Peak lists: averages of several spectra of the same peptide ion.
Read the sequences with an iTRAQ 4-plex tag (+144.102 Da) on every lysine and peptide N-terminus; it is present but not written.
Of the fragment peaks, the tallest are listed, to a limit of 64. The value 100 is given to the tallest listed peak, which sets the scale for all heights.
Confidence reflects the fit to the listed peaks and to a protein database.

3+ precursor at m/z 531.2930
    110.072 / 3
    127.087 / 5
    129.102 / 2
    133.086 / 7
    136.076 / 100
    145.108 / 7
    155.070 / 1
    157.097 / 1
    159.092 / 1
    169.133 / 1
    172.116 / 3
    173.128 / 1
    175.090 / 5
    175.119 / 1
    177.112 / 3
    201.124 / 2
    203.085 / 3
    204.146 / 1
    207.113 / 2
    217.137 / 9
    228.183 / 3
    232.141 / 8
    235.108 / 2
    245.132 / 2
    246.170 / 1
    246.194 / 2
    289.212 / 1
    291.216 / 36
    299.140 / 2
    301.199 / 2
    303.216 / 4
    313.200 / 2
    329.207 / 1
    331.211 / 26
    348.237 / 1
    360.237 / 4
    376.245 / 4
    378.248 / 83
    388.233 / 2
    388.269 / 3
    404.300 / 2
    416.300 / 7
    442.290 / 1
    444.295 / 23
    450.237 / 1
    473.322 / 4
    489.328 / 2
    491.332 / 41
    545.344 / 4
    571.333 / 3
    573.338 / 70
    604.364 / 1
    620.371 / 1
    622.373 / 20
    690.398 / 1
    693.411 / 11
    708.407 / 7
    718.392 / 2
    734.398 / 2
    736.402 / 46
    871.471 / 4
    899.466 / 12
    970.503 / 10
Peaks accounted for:
136.076	Imm-Y
378.248	y2
573.338	b4
736.402	b5
491.332	y3
291.216	y1
331.211	b2
444.295	b3
622.373	y4
899.466	b6
693.411	y5
970.503	b7
217.137	internal-ML-CO
232.141	b1
416.300	a3
145.108	cleaved tag
708.407	a5
175.090	internal-AM-CO
303.216	a2
545.344	a4
871.471	a6
360.237	y2-H2O
473.322	y3-H2O
203.085	internal-AM
207.113	internal-YA-CO
235.108	internal-YA
718.392	b5-H2O
245.132	internal-ML
201.124	internal-LS
313.200	b2-H2O
604.364	y4-H2O
173.128	internal-LS-CO
204.146	a1
246.170	y3 2+
Peptide matches:
#1 SVIEYYAMLSK: 99%
Mods: only the fixed ones
Molecular formula: C68[13C]6H118N14[15N]2O20S
Explained intensity: 90%
Bond coverage: 10 of 10

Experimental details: Organism of origin: Plasmodium falciparum. Fragmentation was done with HCD.